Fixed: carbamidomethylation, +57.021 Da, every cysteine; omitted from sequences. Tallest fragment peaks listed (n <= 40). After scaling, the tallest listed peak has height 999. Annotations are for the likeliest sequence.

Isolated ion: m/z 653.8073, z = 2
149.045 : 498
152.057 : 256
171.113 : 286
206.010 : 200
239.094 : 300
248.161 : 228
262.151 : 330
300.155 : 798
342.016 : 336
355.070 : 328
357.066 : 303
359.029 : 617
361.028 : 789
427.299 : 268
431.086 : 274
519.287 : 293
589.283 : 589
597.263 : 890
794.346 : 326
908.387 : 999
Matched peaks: 262.151 [y2+ +SR], 519.287 [y4+ +KE], 794.346 [y6+ +CD], 908.387 [y7+ +N], 597.263 [y10++ +GEV], 171.113 [b2+ +IG], 300.155 [b3+ +E]
Likeliest peptide: IGEVNCDKESR
Conf.: 99%
Not ruled out: none found
PTMs: only the fixed ones; Chemical formula: C51H87N17O21S; Error: +1.3 ppm; Explained intensity: 44%; Order not shown by the fragments: C6-D7, K8-E9, S10-R11

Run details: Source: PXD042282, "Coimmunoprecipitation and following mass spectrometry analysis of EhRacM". The sample was prepared from Entamoeba histolytica HM-1:IMSS. Sample details: strain: HM-1:IMSS; material: trophozoites; genotype: HA-EhRacM overexpression; treatment: DSP crosslinking; medium: BIS medium; extract: anti-HA co-immunoprecipitation eluate. Protease used: trypsin. The spectra were recorded on Orbitrap Fusion Lumos.